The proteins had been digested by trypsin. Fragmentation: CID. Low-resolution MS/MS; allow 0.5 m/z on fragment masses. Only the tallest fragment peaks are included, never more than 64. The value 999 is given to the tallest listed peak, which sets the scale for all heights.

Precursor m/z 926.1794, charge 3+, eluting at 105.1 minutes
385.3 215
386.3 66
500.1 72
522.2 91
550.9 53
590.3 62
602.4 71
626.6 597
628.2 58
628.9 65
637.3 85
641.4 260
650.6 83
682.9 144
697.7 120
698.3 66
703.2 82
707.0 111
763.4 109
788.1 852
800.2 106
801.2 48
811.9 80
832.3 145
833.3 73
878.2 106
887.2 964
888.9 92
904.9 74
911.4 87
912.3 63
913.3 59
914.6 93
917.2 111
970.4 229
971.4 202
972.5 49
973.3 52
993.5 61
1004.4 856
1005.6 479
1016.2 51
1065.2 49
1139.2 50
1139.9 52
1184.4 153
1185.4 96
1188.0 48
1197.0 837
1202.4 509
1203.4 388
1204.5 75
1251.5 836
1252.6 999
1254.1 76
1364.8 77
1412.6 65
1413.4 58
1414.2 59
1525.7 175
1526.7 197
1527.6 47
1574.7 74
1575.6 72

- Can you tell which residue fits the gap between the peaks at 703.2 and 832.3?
  The difference is 129.1, which corresponds to glutamate (E), residue mass 129.0.

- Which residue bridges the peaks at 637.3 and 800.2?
  A gap of 162.9 fits tyrosine (Y), residue mass 163.1.

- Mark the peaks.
  385.3 y3, 386.3 y3+i, 500.1 y4, 590.3 b3, 626.6 y11^2, 637.3 y5, 682.9 y12^2, 697.7 b11-H2O^2, 703.2 b4, 707.0 b11^2, 763.4 b12^2, 788.1 y14^2, 800.2 y6, 801.2 y6+i, 811.9 b13^2, 832.3 b5, 833.3 b5+i, 887.2 y16^2, 970.4 y8, 1004.4 b7, 1139.2 b19^2, 1184.4 b9-H2O, 1185.4 b9-H2O+i, 1197.0 b20^2, 1202.4 b9, 1203.4 b9+i, 1251.5 y11, 1364.8 y12, 1412.6 b11, 1525.7 b12, 1526.7 b12+i, 1574.7 y14, 1575.6 y14+i

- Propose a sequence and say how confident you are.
  1. (+229.16)-VNFLEGDPTPLLPALGLYHDPLR (0.99)

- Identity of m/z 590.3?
  It is b3 at m/z 590.3: the first 3 residues (VNF), charge 1+.

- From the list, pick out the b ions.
  b3, b4, b5, b7, b9, b11, b12, b13, b19 and b20.

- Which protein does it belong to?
  Potassium voltage-gated channel subfamily B member 1 (Kcnb1, Q03717), residues 673 to 695.